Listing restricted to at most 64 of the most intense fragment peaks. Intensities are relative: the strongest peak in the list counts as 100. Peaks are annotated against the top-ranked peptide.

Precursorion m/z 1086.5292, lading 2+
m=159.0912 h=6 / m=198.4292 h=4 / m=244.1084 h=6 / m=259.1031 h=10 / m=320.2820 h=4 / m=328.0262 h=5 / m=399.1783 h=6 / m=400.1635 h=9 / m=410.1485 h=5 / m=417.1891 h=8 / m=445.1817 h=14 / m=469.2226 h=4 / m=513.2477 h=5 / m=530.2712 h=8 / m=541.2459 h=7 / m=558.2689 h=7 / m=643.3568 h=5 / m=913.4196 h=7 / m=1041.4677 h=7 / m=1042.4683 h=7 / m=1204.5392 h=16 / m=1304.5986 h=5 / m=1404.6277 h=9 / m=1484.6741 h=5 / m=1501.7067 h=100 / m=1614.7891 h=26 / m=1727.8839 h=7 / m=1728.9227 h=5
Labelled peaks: 913.4196 is y8, 1041.4677 is y9, 1204.5392 is y10, 1501.7067 is y13, 1614.7891 is y14, 1727.8839 is y15, 259.1031 is b3, 445.1817 is b4, 558.2689 is b5, 1484.6741 is y13-NH3, 417.1891 is a4, 530.2712 is a5, 244.1084 is int(GW), 159.0912 is Imm-W, 1042.4683 is y9+i
Candidates, best first: {"SNGWILPTVYQGMYNATTR": "90%"}
Modifications: none | Monoisotopic mass: 2171.0470 Da | Mass error: -1.4 ppm | Share of listed intensity explained: 77% | Bonds covered: 7 of 18 | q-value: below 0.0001 | Organism: Homo sapiens | Residues the ladder does not order: S1-G3, P7-V9, G12-R19

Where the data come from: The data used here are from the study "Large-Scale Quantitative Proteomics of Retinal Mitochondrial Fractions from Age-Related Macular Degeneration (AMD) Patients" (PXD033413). Organism of origin: Homo sapiens. The digesting enzyme was trypsin. Spectrometer: Orbitrap Fusion Lumos.